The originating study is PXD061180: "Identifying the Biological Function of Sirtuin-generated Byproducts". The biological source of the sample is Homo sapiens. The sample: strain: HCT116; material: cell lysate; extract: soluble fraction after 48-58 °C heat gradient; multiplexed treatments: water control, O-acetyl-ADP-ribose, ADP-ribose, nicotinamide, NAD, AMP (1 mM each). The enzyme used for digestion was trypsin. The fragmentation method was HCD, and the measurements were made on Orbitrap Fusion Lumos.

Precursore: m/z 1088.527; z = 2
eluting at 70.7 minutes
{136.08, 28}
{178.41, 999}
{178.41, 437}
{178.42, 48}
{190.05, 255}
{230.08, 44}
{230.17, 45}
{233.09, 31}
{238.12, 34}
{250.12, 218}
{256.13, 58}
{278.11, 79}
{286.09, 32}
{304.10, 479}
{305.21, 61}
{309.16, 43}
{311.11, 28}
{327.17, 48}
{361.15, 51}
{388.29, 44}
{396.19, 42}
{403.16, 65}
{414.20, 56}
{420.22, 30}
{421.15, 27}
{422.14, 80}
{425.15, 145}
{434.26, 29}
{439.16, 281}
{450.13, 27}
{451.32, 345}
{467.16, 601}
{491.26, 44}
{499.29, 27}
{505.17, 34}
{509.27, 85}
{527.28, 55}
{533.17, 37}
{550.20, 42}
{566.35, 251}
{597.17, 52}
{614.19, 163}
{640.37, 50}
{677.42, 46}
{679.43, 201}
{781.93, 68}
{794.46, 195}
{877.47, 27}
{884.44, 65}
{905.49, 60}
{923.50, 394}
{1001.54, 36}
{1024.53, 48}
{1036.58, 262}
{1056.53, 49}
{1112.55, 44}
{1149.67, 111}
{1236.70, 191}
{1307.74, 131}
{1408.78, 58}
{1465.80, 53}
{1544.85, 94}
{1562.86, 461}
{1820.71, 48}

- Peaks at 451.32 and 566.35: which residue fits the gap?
  A residue mass of 115.03, that of aspartate (D), matches the observed gap of 115.03.

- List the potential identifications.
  {"(+42.01)-M(+15.99)NYM(+15.99)PGTASLIEDIDK(+304.21)": 0.99}

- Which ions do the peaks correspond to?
  136.08 = immonium Y; 190.05 = b1; 238.12 = int. PGT-H2O; 250.12 = int. NY-CO; 256.13 = int. PGT; 278.11 = int. NY; 286.09 = b2-H2O; 304.10 = b2; 305.21 = cleaved tag; 311.11 = int. YM(+15.99); 327.17 = int. PGTA; 403.16 = b3-CH4SO; 414.20 = int. PGTAS; 425.15 = int. NYM(+15.99); 439.16 = a3; 450.13 = b3-NH3; 451.32 = y1; 467.16 = b3; 527.28 = int. PGTASL; 550.20 = b4-CH4SO; 566.35 = y2; 597.17 = b4-NH3; 614.19 = b4; 679.43 = y3; 781.93 = y12++; 794.46 = y4; 905.49 = y5-H2O; 923.50 = y5; 1036.58 = y6; 1056.53 = precursor-CH4SO++; 1149.67 = y7; 1236.70 = y8; 1307.74 = y9; 1408.78 = y10; 1465.80 = y11; 1544.85 = y12-H2O; 1562.86 = y12

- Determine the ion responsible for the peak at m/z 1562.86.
  m/z 1562.86 is assigned as y12, that is, the last 12 residues (PGTASLIEDIDK), charge 1+.